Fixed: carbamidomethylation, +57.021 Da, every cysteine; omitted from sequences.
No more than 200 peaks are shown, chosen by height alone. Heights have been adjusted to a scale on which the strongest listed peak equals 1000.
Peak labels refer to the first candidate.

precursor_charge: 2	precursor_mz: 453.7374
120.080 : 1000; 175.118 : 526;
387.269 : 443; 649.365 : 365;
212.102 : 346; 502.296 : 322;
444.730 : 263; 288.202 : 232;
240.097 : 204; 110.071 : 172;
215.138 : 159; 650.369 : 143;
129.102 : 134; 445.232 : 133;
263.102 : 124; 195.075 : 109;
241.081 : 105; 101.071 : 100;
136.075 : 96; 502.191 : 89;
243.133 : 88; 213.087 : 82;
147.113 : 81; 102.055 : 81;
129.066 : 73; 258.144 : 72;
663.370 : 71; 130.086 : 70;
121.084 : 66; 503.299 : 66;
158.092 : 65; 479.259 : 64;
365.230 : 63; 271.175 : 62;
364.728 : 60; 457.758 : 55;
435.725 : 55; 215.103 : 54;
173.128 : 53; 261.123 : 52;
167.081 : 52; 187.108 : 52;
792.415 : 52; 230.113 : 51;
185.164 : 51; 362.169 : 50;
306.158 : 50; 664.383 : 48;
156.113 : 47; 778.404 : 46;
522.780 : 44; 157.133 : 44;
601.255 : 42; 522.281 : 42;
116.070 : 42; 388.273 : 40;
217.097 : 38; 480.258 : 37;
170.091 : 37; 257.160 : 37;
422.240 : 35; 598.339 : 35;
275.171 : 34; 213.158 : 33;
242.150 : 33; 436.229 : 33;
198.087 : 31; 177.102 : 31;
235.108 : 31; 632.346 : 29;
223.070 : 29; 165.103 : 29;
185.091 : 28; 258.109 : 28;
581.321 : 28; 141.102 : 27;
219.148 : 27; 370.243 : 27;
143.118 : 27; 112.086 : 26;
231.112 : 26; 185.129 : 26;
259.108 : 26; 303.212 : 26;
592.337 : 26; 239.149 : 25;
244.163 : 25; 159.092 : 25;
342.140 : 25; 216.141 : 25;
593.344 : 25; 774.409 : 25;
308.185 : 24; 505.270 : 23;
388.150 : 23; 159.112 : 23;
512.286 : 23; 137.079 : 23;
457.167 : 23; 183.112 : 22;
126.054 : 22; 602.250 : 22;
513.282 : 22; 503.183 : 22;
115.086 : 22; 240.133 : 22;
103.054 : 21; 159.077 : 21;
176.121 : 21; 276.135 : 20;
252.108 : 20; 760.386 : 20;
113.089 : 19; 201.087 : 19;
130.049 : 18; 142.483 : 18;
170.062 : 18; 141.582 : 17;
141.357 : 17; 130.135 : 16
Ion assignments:
mz,ion
120.080,Imm-F
175.118,y1
387.269,y3
649.365,y5
502.296,y4
444.730,prec-H2O^2+
288.202,y2
240.097,b2-H2O
650.369,y5 M+1
445.232,prec-H2O^2+ M+1
263.102,internal FD
241.081,b2-NH3
101.071,a1
502.191,b4-H2O
102.055,Imm-E
121.084,Imm-F M+1
503.299,y4 M+1
158.092,y1-NH3
271.175,y2-NH3
215.103,internal DV
187.108,internal DV-CO
230.113,a2
185.164,internal VI-CO
362.169,internal FDV
778.404,y6
601.255,b5-H2O
388.273,y3 M+1
213.158,internal VI
235.108,internal FD-CO
632.346,y5-NH3
258.109,b2
370.243,y3-NH3
112.086,Imm-R-NH3
388.150,b3-NH3
602.250,b5-NH3
176.121,y1 M+1
760.386,y6-H2O
Candidates:
- QEFDVIR - 99%
Modified residues: none | Calculated monoisotopic mass: 905.4607 Da | Share of listed intensity explained: 57% | Cleavages seen: 6 of 6

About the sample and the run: Digested with trypsin. Data were collected with HCD fragmentation on Q Exactive.